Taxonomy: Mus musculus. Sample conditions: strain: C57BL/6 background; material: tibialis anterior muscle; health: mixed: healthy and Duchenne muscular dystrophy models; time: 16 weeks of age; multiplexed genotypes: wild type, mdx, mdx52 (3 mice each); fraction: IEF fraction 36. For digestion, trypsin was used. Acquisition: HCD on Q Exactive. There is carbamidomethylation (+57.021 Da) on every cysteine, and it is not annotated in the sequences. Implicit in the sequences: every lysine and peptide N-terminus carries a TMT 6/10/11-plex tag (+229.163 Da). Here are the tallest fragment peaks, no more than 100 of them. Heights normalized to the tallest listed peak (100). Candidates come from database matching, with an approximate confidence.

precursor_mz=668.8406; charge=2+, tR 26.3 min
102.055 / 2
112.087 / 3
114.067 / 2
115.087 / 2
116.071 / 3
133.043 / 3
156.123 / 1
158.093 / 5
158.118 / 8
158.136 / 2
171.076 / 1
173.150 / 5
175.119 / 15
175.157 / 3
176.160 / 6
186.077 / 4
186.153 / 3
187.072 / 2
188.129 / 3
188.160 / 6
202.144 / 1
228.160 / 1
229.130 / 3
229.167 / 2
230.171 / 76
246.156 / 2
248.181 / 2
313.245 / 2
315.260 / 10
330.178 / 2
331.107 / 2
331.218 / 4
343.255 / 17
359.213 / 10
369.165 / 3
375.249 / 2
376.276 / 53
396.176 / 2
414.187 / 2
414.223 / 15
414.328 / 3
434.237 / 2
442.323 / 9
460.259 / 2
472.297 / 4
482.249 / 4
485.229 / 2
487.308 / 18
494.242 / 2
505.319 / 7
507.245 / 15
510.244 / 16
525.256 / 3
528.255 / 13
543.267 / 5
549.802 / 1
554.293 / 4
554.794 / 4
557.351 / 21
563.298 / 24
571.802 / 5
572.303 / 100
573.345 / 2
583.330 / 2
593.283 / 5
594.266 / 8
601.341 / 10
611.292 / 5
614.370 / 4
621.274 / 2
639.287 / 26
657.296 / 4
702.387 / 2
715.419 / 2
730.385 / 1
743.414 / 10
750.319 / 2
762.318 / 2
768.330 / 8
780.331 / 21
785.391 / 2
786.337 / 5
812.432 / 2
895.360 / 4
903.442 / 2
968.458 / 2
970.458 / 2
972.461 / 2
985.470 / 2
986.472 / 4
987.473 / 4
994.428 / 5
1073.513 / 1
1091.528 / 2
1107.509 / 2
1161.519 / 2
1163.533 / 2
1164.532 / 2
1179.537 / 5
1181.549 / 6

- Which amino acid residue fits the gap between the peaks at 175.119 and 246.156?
  That is a gap of 71.037, so it matches alanine (A) (residue mass 71.037).

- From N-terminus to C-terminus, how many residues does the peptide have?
  Its length is 10 residues.

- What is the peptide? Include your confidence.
  LVDGECSTAR
Conf.: near certain, 99%

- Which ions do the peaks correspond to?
  230.17 is whole tag; 780.33 is y_7; 557.35 is b_3; 343.26 is b_1; 175.12 is y_1; 743.41 is b_5; 315.26 is a_1; 442.32 is b_2; 594.27 is y_5; 158.09 is y_1-NH3; 994.43 is y_9; 895.36 is y_8; 614.37 is b_4; 133.04 is Imm-C(cam); 229.13 is y_2-NH3; 112.09 is Imm-R-NH3; 414.33 is a_2; 903.44 is b_6; 246.16 is y_2; 715.42 is a_5; 102.06 is Imm-E; 972.46 is b_7-H2O; 762.32 is y_7-H2O; 1091.53 is b_8; 330.18 is y_3-NH3; 434.24 is y_4; 1073.51 is b_8-H2O